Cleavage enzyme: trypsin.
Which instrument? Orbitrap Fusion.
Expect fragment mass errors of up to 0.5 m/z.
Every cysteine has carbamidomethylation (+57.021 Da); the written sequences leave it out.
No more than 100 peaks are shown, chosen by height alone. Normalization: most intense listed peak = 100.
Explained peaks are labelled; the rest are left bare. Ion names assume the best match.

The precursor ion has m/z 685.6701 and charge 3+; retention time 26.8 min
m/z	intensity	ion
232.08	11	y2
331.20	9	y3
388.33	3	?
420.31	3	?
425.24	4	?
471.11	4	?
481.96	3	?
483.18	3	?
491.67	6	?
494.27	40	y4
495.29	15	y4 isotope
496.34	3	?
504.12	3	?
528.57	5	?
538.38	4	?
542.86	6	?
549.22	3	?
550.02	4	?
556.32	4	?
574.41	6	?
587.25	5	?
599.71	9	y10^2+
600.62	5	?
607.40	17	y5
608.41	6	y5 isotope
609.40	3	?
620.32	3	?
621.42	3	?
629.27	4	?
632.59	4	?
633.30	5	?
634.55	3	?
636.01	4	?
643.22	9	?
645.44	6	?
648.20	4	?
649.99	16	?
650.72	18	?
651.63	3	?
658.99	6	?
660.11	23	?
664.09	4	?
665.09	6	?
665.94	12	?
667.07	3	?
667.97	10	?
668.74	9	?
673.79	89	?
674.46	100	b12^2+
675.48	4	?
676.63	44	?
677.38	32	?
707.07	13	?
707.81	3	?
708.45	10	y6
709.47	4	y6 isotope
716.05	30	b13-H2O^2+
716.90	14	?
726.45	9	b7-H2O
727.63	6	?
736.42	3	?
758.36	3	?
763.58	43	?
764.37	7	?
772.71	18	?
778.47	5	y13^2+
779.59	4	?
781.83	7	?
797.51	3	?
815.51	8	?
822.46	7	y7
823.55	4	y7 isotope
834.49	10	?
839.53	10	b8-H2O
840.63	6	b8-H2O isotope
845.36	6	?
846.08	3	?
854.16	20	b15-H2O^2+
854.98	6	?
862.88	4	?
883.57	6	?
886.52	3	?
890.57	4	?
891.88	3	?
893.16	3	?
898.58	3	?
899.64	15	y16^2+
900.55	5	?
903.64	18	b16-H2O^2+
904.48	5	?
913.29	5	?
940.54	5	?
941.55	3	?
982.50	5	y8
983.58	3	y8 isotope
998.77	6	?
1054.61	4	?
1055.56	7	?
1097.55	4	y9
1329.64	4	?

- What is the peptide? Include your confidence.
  {"EQGGKPFLTDCNTLYVGR": "confident"}